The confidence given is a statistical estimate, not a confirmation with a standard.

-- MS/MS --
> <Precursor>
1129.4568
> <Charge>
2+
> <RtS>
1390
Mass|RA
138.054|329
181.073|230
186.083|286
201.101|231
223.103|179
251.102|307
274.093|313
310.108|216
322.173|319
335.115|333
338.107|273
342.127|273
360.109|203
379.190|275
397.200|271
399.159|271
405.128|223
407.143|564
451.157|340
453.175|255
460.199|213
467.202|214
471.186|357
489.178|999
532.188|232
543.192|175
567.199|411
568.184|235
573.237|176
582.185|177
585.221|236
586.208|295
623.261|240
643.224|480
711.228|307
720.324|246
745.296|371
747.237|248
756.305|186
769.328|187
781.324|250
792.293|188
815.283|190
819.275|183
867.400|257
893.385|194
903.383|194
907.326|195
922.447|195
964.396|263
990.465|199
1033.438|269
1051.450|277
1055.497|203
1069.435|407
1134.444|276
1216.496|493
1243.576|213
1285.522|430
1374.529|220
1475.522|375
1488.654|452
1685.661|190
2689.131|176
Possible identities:
1. EPLGPEDEDSFSNAESYENE, probability 0.90
Modifications: none; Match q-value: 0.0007; Source protein: B-lymphocyte antigen CD19 (CD19, P15391); Residues: 445-464; Protein's organism: Homo sapiens; Measured neutral mass: 2256.899 Da
Ions assigned: 1216.50 (b(11)), 1488.65 (b(14)), 1285.52 (b(12)-18), 1069.44 (b(10)), 322.17 (b(3)-18), 586.21 (internal PEDED), 1051.45 (b(10)-18), 379.19 (b(4)-18), 342.13 (internal PED), 397.20 (b(4)), 964.40 (b(9)-18), 867.40 (b(8)), 720.32 (b(7)-18), 1374.53 (y(12)-17), 360.11 (internal DED)

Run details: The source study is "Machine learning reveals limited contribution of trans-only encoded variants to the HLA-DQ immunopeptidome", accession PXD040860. This sample is of Homo sapiens origin. Experimental condition: run type: fraction series; strain: IHW09031; material: HLA-homozygous B lymphoblastoid cells; medium: RPMI with 15% fetal bovine serum and sodium pyruvate; extract: HLA-DQ-bound peptides (SPVL3 antibody affinity eluate); fraction: RP-HPLC fraction 20. No protease was added before measurement. Mass spectrometer: TripleTOF 5600.